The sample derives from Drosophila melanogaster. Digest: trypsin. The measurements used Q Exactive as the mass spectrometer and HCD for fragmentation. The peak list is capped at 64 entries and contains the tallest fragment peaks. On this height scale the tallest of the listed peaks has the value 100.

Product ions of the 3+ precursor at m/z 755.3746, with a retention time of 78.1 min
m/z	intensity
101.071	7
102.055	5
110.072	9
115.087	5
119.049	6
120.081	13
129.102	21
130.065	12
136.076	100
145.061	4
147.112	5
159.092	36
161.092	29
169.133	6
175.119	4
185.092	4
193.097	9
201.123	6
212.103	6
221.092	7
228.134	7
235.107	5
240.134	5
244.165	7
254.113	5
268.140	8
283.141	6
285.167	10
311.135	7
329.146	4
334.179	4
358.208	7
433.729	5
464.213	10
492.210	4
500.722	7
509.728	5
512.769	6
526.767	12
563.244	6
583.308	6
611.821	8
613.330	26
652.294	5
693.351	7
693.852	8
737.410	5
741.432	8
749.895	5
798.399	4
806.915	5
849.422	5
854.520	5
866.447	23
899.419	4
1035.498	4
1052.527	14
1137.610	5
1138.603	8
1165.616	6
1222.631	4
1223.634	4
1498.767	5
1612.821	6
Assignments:
y1 +K: 147.112
b14^2+: 849.422
y1-18: 129.102
y3-17: 334.179
a1: 101.071
imm E: 102.055
imm F: 120.081
Peptide call: QLRSSLSKMEFFNEDTGFK (long shot) / FN(-nh3)GGGHINHTIFWQNLSPNK (long shot) / FNGGGHIN(-nh3)HTIFWQNLSPNK (long shot)